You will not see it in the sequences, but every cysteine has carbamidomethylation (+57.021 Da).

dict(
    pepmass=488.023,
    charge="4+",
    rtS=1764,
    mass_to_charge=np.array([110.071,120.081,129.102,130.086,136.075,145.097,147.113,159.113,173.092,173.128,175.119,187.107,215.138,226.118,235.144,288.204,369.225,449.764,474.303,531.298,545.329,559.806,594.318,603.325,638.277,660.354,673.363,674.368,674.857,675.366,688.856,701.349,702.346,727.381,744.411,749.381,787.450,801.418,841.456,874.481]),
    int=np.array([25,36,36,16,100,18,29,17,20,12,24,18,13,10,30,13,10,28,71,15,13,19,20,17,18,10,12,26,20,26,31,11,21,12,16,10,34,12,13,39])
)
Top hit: RRVTVNTAYGSNGVSVLR (0.99)
Chemical formula: C82H141N29O26
Calculated mass: 1948.0603 Da
Bond coverage: 9 of 17
Neutral mass: 1948.063 Da
Stretches of unproven order: R1-A8, S15-V16
Fragment assignments:
m/z 175.119: y1+ +R
m/z 288.204: y2+ +L
m/z 474.303: y4+ +SV
m/z 449.764: b8++
m/z 531.298: b9++ +Y
m/z 559.806: b10++ +G
m/z 603.325: b11++ +S
m/z 660.354: b12++ +N
m/z 688.856: b13++ +G
m/z 594.318: b11-H2O++
m/z 136.075: imm Y

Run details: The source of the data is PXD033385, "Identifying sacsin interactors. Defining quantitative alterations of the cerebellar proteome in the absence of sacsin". The study covers Homo sapiens and Mus musculus. Experimental condition: strain: C57BL/6; material: cerebellum; genotype: wild type; extract: whole tissue lysate (8 M urea); method: Orbitrap Exploris 480. Protein digestion was performed with trypsin. The fragmentation method was HCD.